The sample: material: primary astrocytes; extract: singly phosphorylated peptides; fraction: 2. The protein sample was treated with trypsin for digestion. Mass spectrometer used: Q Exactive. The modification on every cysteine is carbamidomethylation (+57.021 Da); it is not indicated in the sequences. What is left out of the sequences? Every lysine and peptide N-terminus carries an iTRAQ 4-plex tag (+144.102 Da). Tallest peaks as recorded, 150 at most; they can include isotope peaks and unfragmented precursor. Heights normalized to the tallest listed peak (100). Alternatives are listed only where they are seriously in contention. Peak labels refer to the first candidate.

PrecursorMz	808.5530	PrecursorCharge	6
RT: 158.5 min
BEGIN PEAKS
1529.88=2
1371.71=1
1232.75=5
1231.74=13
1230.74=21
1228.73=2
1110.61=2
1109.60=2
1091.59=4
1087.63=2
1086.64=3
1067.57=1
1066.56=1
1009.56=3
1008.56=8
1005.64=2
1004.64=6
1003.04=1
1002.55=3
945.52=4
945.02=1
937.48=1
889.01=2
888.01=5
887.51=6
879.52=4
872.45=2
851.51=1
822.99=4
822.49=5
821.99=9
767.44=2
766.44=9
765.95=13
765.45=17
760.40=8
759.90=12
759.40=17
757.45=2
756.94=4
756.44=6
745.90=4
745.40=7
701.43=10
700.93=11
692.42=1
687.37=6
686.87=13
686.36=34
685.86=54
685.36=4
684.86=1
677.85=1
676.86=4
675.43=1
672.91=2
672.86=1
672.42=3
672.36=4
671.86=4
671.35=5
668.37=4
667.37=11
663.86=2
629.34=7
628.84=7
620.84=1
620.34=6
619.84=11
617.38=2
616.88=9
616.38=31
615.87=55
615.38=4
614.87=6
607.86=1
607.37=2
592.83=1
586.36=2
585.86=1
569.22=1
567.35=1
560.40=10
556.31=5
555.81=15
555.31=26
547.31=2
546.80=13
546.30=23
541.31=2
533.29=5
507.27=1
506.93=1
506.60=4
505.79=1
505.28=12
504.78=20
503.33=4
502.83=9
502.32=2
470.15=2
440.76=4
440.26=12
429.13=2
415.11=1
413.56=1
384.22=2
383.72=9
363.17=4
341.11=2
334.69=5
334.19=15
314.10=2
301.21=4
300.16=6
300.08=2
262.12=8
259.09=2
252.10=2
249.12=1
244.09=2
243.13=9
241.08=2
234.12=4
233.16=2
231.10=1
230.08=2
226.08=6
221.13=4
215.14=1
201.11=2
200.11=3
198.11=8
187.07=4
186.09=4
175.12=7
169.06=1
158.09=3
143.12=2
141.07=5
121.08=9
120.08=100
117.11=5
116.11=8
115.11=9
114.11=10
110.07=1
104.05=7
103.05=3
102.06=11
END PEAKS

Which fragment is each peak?
175.12: y1 +R | 560.40: y3 +KL | 675.43: y4 +D | 1004.64: y6 +GK | 502.83: y6^2 | 567.35: y7^2 +E | 1230.74: y8 +P | 615.87: y8^2 | 672.42: y9^2 +I | 700.93: y10^2 +G | 1529.88: y11 +E | 765.45: y11^2 | 821.99: y12^2 +I | 887.51: y13^2 +M | 945.02: y14^2 +D | 1066.56: y16^2 +EN | 301.21: b1 +R | 667.37: b5 | 334.19: b5^2 | 766.44: b6 +V | 383.72: b6^2 | 879.52: b7 +L | 440.26: b7^2 | 1008.56: b8 +E | 504.78: b8^2 | 1109.60: b9 +T | 555.31: b9^2 | 628.84: b10^2 +F | 685.86: b11^2 +N | 759.40: b12^2 +F | 937.48: b15^2 +LEN | 158.09: y1-17 | 692.42: y10-17^2 | 756.44: y11-18^2 | 1091.59: b9-18 | 546.30: b9-18^2 | 619.84: b10-18^2 | 676.86: b11-18^2 | 186.09: internal NA | 187.07: internal AD | 215.14: internal LE-28 | 221.13: internal TF-28 | 226.08: internal EN-18 | 230.08: internal ND | 231.10: internal ET | 234.12: internal FN-28 | 241.08: internal EE-18 | 243.13: internal LE | 244.09: internal EN | 249.12: internal TF | 259.09: internal EE | 262.12: internal FN | 300.16: internal IEG | 363.17: internal TFN | 671.35: internal PEGKD | 102.06: imm E | 104.05: imm M | 120.08: imm F | 114.11: reporter ion | 115.11: reporter ion | 116.11: reporter ion | 117.11: reporter ion | 121.08: imm F+i | 334.69: b5^2+i | 384.22: b6^2+i | 440.76: b7^2+i | 503.33: y6^2+i | 505.28: b8^2+i | 505.79: b8^2+2i | 546.80: b9-18^2+i | 547.31: b9-18^2+2i | 555.81: b9^2+i | 556.31: b9^2+2i | 616.38: y8^2+i | 616.88: y8^2+2i | 617.38: y8^2+3i | 620.34: b10-18^2+i | 620.84: b10-18^2+2i | 629.34: b10^2+i | 668.37: b5+i | 672.91: y9^2+i | 686.36: b11^2+i | 686.87: b11^2+2i | 687.37: b11^2+3i | 701.43: y10^2+i | 756.94: y11-18^2+i | 757.45: y11-18^2+2i | 759.90: b12^2+i | 760.40: b12^2+2i | 765.95: y11^2+i | 767.44: b6+i | 822.49: y12^2+i | 822.99: y12^2+2i | 888.01: y13^2+i | 1005.64: y6+i | 1009.56: b8+i | 1110.61: b9+i | 1231.74: y8+i | 1232.75: y8+2i

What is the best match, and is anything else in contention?
RPPGDVLETFNFLENADDS(ph)DEEENDMIEGIPEGKDKLR - confident, 99%